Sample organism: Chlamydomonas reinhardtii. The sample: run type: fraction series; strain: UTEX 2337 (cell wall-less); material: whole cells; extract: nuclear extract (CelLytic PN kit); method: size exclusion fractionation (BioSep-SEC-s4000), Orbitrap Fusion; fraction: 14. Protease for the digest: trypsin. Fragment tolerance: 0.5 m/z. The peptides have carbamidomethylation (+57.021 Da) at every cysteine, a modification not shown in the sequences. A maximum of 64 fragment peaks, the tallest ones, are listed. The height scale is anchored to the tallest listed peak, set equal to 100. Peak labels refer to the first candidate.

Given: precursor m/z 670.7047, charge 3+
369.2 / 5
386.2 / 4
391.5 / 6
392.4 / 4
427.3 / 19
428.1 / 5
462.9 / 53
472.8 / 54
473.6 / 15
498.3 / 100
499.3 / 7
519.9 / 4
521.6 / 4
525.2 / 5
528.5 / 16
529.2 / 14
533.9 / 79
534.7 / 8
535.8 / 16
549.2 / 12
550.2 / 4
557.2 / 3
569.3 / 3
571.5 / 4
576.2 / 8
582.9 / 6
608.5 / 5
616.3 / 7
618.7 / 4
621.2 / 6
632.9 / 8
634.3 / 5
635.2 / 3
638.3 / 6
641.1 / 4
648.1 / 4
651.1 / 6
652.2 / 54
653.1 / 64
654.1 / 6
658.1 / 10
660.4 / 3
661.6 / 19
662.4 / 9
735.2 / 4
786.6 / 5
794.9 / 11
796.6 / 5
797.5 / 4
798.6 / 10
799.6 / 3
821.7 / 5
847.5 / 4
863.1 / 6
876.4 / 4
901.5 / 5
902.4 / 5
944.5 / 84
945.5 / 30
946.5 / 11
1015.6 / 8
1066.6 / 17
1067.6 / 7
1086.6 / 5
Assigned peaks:
369.2 y3
427.3 b4
462.9 b11^2
472.8 y10^2
498.3 b5 or b12^2
533.9 b13^2
569.3 b6
944.5 y10
945.5 y10 iso1
1015.6 y11
1066.6 b13
1067.6 b13 iso1
1086.6 y12
Best match: RAAQAAAAAAAAAPPPAAAAPPR
Confidence: 90%
Modified residues: none | Chemical formula: C87H144N30O25 | Precursor error: +0.2 ppm | Explained intensity: 51% | Bond coverage: 6 of 22 | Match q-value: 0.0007 | Protein's organism: Chlamydomonas reinhardtii | Measured neutral mass: 2009.092 Da | Stretches of unproven order: R1-Q4, P14-A20, P21-R23